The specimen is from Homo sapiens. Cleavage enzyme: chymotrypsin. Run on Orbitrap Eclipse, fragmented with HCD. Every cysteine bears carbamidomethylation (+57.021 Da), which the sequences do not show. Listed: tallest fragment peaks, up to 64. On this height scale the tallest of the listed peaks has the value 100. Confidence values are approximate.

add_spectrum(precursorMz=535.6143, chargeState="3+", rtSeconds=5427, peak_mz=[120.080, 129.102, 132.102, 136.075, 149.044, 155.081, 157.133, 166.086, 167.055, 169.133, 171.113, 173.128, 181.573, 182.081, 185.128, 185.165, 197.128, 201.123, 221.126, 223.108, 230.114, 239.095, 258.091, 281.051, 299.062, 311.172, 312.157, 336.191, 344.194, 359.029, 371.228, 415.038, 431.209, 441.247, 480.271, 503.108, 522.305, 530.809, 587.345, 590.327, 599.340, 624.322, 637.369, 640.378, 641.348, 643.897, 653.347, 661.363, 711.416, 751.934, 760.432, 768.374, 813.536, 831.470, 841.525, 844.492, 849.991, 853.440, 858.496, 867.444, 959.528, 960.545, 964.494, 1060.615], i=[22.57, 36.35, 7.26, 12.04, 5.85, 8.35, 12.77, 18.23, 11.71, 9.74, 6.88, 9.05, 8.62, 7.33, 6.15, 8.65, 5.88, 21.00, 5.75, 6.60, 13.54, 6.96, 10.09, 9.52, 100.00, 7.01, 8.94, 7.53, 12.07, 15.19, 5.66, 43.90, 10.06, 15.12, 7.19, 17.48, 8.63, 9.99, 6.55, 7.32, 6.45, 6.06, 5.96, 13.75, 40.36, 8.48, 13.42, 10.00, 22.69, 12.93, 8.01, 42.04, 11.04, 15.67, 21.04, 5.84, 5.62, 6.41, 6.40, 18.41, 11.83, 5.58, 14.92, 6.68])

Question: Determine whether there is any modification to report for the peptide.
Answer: No modifications to list.

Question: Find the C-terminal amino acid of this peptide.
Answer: Y, tyrosine.

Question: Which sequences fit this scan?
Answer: KNMGPLPVDMARLY
How sure: 0.99
Alternative assignments: n/a

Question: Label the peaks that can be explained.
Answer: y1 at 182.08, y4 at 522.31, y5 at 653.35, y6 at 768.37, y7 at 867.44, y8 at 964.49, b4 at 431.21, b6 at 641.35, b6-NH3 at 624.32, imm Y at 136.08

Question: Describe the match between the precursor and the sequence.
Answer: The computed m/z is 535.6144; the error is therefore -0.2 ppm.

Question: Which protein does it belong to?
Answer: Microtubule-associated serine/threonine-protein kinase 3 (MAST3, O60307), residues 457 to 470.

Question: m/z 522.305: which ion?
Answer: You are looking at y4 at m/z 522.305, which corresponds to the last 4 residues (ARLY), charge 1+.

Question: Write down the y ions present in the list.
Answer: y1, y4, y5, y6, y7 and y8.